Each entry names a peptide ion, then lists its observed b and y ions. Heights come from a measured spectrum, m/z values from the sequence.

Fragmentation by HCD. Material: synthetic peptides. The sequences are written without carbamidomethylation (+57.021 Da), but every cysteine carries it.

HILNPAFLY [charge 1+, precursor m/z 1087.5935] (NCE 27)
251.150:40 <b2>
364.234:19 <b3>
442.234:4 <y3>
478.277:100 <b4>
575.330:7 <b5>
610.324:38 <y5>
646.367:34 <b6>
724.366:19 <y6>
793.436:83 <b7>
837.451:9 <y7>
906.520:96 <b8>

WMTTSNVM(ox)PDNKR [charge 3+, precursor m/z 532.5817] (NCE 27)
175.119:4 <y1>
209.132:1 <y3++>
315.172:10 <y5++>
318.127:12 <b2>
388.690:7 <y6++>
417.257:5 <y3>
419.175:3 <b3>
438.224:8 <y7++>
495.245:7 <y8++>
538.761:15 <y9++>
589.285:22 <y10++>
629.337:62 <y5>
639.809:100 <y11++>
705.329:40 <y12++>
721.297:2 <b6>
776.372:16 <y6>
820.366:2 <b7>
989.483:2 <y8>
1076.515:2 <y9>

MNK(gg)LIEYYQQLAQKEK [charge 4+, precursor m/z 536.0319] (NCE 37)
147.113:37 <y1>
244.618:4 <b3++>
246.091:26 <b2>
276.155:27 <y2>
301.160:5 <b4++>
358.719:7 <y6++>
379.208:4 <y9+++>
404.250:48 <y3>
422.748:4 <y7++>
486.777:9 <y8++>
488.229:59 <b3>
532.309:39 <y4>
568.309:52 <y9++>
601.313:71 <b4>
603.346:100 <y5>
649.841:35 <y10++>
714.362:34 <y11++>
716.430:64 <y6>
770.904:9 <y12++>
827.446:48 <y13++>
843.439:5 <b6>
844.489:52 <y7>
972.547:35 <y8>
1006.503:4 <b7>
1135.611:22 <y9>
1298.674:6 <y10>

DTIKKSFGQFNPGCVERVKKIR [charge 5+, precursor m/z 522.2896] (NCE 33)
175.119:19 <y1>
217.082:17 <b2>
288.203:4 <y2>
330.166:2 <b3>
343.229:2 <y8+++>
396.573:7 <y9+++>
400.285:6 <y6++>
416.298:4 <y3>
439.243:1 <b8++>
447.931:61 <y11+++>
464.806:21 <y7++>
503.272:12 <b9++>
514.340:48 <y8++>
576.806:10 <b10++>
586.356:9 <b5>
594.356:100 <y9++>
622.866:83 <y10++>
633.828:25 <b11++>
643.461:2 <y5>
671.393:88 <y11++>
673.388:3 <b6>
728.414:5 <y12++>
801.948:2 <y13++>
877.478:2 <b8>